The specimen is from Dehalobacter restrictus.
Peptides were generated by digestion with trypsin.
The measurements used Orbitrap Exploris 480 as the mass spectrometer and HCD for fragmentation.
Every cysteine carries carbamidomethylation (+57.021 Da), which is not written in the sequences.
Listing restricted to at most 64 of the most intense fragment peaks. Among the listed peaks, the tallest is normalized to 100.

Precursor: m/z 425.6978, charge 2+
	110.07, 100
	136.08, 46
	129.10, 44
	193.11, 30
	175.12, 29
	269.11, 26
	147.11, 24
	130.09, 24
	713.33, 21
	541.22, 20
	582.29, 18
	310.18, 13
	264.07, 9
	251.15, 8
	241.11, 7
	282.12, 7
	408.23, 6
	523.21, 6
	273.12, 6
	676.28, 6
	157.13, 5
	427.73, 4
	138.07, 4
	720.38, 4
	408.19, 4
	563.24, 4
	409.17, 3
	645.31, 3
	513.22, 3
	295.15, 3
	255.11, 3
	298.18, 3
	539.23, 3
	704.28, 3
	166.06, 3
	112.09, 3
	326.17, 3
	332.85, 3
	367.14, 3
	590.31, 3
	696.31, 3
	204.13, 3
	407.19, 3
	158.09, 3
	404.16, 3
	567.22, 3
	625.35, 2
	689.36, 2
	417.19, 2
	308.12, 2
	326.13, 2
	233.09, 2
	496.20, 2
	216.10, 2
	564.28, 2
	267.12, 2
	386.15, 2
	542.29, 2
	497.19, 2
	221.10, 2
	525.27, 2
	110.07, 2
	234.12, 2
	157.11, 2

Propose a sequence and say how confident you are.
1) HMGTNYK - very high, 99%

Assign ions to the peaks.
110.07 H immonium, 136.08 Y immonium, 129.10 y1-H2O, 269.11 b2, 147.11 y1, 130.09 y1-NH3, 713.33 y6, 541.22 b5, 582.29 y5, 310.18 y2, 241.11 a2, 523.21 b5-H2O, 273.12 int. GTN, 676.28 a6, 409.17 b4-H2O, 513.22 a5, 255.11 int. GTN-H2O, 704.28 b6, 696.31 y6-NH3, 407.19 y3-NH3, 404.16 int. MGTN, 417.19 precursor-NH3²⁺, 308.12 b3-H2O, 326.13 b3, 216.10 int. TN, 564.28 y5-H2O, 525.27 y4

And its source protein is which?
Chaperone protein DnaK (dnaK, A0A857DFR9), residues 72 to 78.